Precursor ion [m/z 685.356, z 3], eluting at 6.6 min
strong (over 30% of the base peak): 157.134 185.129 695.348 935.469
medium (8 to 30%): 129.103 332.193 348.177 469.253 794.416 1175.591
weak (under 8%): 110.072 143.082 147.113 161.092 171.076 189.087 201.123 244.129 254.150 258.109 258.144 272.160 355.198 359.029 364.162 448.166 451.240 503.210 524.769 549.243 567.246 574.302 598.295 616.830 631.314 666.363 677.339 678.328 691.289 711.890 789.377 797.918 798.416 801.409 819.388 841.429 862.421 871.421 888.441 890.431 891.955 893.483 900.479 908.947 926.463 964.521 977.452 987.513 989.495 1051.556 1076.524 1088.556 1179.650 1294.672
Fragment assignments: 110.07 [imm. H] | 129.10 [y1-H2O] | 147.11 [y1] | 157.13 [a2] | 161.09 [internal ST-CO] | 171.08 [internal ST-H2O] | 185.13 [b2] | 189.09 [internal ST] | 201.12 [internal IS] | 244.13 [internal DK] | 254.15 [b3-H2O] | 258.14 [y2-NH3] | 272.16 [b3] | 332.19 [y3] | 348.18 [y6 2+] | 355.20 [b4-H2O] | 364.16 [internal PEH] | 451.24 [y4-H2O] | 469.25 [y4] | 549.24 [internal PEHGQ] | 598.30 [y5] | 677.34 [y6-H2O] | 695.35 [y6] | 711.89 [y13 2+] | 794.42 [y7] | 797.92 [y15 2+] | 798.42 [y15 2+ M+1] | 841.43 [y16 2+] | 891.96 [y17 2+] | 893.48 [y8] | 926.46 [y18-H2O 2+] | 935.47 [y18 2+] | 964.52 [y9] | 1051.56 [y10] | 1179.65 [y11] | 1294.67 [y12]
Hits:
1. AISTSGDKDKSAVVPEHGQK [very strong, 99%]
Modified residues: none
Theoretical neutral mass: 2053.0440 Da
Bond coverage: 16 of 19
Neutral mass: 2053.046 Da
Residues the ladder does not order: A1-I2, G6-D7, G18-Q19

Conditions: Sample: Homo sapiens. Conditions of this sample: material: ejaculated spermatozoa. Proteins were cut into peptides with trypsin. MS2 fragmentation method: HCD.